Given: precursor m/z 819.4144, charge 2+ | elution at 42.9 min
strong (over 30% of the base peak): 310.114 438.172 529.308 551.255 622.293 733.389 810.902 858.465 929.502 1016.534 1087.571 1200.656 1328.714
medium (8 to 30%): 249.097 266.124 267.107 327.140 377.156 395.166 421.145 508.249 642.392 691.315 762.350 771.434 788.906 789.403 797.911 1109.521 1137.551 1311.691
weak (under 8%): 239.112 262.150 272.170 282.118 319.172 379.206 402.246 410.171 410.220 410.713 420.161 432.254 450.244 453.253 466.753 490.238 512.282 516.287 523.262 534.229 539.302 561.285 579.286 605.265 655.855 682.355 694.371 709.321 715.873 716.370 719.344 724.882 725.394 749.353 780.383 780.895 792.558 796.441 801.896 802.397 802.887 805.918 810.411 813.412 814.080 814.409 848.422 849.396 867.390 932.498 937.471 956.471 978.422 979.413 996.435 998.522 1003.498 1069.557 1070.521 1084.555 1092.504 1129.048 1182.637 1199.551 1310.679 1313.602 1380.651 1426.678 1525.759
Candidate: [Carbamyl]-EHQLASASELPLGSR
Confidence: secure, 99%
Modified residues: carbamylation on the N-terminus; Chemical formula: C68H112N22O25; Error: -1.6 ppm; Matched intensity: 74%; Cleavages seen: 13 of 14; Protein match: Protein ZNRD2 (ZNRD2, O60232); Taxon: Homo sapiens; Order not fixed by the main ion series: S14-R15
Annotated peaks:
ion	m/z
y11	1087.571
b3	438.172
y10	1016.534
y12	1200.656
b4	551.255
y14++	733.389
y5	529.308
b2	310.114
y13	1328.714
y8	858.465
b5	622.293
y9	929.502
parent-NH3++	810.902
y6	642.392
int(HQ)	266.124
b10	1109.521
b7-H2O	762.350
y13-NH3	1311.691
y7	771.434
b3-NH3	421.145
b6-H2O	691.315
parent-H2O++	810.411
b6	709.321
b4-NH3	534.229
y3	319.172
a4	523.262
b9	996.435
b5-NH3	605.265
y13-H2O++	655.855
y5-NH3	512.282
int(HQL)	379.206
b9-H2O	978.422
y14-NH3++	724.882
int(HQLA)	450.244
b9-NH3	979.413
b8	867.390
y10-H2O	998.522
y4	432.254
y11-H2O	1069.557
a2	282.118
b3-H2O	420.161
y2	262.150
y12-H2O	1182.637

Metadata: Sample species: Homo sapiens. Recorded for this sample: strain: BT-474; material: cultured breast cancer cells; extract: full proteome, hydrophilic strong anion exchange fractionation; fraction: 8. The digestion used trypsin. MS2 fragmentation method: HCD.